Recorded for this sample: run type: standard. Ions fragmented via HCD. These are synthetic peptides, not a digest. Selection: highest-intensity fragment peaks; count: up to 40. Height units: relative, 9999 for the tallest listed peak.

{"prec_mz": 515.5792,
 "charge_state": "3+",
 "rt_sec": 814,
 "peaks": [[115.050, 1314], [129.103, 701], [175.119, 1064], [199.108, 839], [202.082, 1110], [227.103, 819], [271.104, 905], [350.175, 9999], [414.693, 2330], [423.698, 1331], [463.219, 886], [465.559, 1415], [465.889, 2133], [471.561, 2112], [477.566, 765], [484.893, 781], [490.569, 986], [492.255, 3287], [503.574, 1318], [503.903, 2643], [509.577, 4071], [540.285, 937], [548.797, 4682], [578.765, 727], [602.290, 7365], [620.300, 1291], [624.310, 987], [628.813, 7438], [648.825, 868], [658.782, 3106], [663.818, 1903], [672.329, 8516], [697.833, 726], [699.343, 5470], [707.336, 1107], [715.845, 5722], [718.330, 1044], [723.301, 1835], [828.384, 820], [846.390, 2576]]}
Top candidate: GGSSC[Carbamidomethyl]LRQPPSQDR (prob. 99%)
Mods: carbamidomethylation on C5
Theoretical neutral mass: 1543.7161 Da
Mass error: -0.2 ppm
Share of listed intensity explained: 78%
Neutral mass: 1543.716 Da
Identified fragments: [(175.119, "y1"), (602.290, "y5"), (699.343, "y6"), (350.175, "y6^2"), (492.255, "y8^2"), (548.797, "y9^2"), (628.813, "y10^2"), (672.329, "y11^2"), (715.845, "y12^2"), (477.566, "y12^3"), (115.050, "b2"), (202.082, "b3"), (718.330, "b7"), (846.390, "b8"), (423.698, "b8^2"), (540.285, "y9-NH3^2"), (620.300, "y10-NH3^2"), (663.818, "y11-NH3^2"), (707.336, "y12-NH3^2"), (271.104, "b4-H2O"), (828.384, "b8-H2O"), (414.693, "b8-H2O^2"), (463.219, "b9-H2O^2"), (509.577, "precursor-H2O^3")]